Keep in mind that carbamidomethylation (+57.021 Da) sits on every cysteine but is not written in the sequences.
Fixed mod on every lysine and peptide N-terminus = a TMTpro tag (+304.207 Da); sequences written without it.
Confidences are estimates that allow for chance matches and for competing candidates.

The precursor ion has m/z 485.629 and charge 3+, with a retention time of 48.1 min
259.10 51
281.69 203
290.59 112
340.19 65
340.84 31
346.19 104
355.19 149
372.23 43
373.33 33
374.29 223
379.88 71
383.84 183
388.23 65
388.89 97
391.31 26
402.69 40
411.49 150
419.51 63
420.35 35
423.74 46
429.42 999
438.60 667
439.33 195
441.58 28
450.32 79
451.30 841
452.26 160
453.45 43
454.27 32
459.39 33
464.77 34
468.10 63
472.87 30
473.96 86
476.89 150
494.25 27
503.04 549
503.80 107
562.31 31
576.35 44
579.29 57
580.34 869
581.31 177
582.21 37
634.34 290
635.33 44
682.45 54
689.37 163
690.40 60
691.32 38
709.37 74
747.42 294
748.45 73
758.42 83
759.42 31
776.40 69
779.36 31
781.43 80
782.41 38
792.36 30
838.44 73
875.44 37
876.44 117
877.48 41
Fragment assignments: 290.59 y2++ | 383.84 y4++ | 388.89 b5++ | 429.42 b6-H2O++ | 438.60 b6++ | 451.30 y1 | 452.26 y1 isotope | 503.04 b7++ | 562.31 y2-H2O | 576.35 b3 | 580.34 y2 | 581.31 y2 isotope | 689.37 b4 | 690.40 b4 isotope | 758.42 b5-H2O | 759.42 b5-H2O isotope | 776.40 b5 | 875.44 b6
Putative IDs:
1. GDVISVEK [99%]
Modifications: only the fixed ones
Calculated mass: 1453.8637 Da
Intensity explained: 58%
Cleavages seen: 5 of 7
Protein match: Integrin-linked kinase-associated serine/threonine phosphatase 2C (ILKAP, Q9H0C8)
Residues: 178-185
Observed mass: 1453.865 Da
Stretches of unproven order: G1-V3

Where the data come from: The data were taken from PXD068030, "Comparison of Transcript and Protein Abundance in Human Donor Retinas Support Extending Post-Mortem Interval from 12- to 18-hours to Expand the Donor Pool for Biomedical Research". Sample source (organism): Homo sapiens. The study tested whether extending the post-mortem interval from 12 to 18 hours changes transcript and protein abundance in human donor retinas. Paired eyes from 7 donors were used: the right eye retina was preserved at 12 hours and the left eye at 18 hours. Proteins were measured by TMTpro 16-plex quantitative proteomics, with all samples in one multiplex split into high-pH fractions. The sample: material: retina (macular punch inferior to fovea); mixed in multiplex: post-mortem interval 12 h and 18 h, 7 donors; fraction: high pH fraction 22% acetonitrile. Digestion of the proteins employed trypsin. Peptides were fragmented with CID and the spectra were recorded on Orbitrap Eclipse. MS2 resolution: low (0.5 m/z tolerance).